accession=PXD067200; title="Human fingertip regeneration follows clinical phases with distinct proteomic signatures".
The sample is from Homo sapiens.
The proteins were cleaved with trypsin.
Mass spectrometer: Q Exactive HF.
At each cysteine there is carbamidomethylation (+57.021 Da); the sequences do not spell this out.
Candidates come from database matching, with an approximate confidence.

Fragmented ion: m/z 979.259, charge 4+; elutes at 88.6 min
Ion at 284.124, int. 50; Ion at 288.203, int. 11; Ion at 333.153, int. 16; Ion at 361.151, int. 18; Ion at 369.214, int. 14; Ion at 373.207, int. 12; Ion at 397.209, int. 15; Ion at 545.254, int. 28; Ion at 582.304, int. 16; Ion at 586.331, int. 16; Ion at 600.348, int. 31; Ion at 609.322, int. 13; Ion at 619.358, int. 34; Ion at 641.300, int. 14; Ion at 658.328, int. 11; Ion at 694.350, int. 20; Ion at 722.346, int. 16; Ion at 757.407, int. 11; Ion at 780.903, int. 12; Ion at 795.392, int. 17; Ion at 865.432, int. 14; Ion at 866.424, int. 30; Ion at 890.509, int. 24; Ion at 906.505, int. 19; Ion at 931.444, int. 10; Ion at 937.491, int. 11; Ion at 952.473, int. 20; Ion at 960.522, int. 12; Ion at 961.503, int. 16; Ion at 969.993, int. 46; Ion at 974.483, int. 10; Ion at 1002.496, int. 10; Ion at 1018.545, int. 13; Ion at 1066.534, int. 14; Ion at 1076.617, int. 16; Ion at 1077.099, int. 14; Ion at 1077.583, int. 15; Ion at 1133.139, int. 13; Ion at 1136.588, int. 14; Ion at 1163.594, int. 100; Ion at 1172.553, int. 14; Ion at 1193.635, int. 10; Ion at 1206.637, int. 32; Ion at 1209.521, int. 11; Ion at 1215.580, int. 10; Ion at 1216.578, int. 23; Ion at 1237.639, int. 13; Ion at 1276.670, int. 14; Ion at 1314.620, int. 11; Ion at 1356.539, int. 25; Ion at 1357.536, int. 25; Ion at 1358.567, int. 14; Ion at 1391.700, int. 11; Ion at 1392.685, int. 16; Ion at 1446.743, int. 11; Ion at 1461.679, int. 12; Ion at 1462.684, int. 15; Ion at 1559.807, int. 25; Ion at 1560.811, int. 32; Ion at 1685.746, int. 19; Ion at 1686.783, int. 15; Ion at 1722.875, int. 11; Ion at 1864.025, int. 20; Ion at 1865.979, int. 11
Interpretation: EGFGHLSPTGTTEFWLGNEK(carb)IHLISTQSAIPYALR (25%)
Fragment assignments: 288.203 = y2 +LR, 619.358 = y5 +PYA, 890.509 = y8 +SAI, 1206.637 = y11 +STQ, 1077.583 = y19 2+, 641.300 = b6, 1314.620 = b13, 1461.679 = b14 +F, 1462.684 = b14 isotope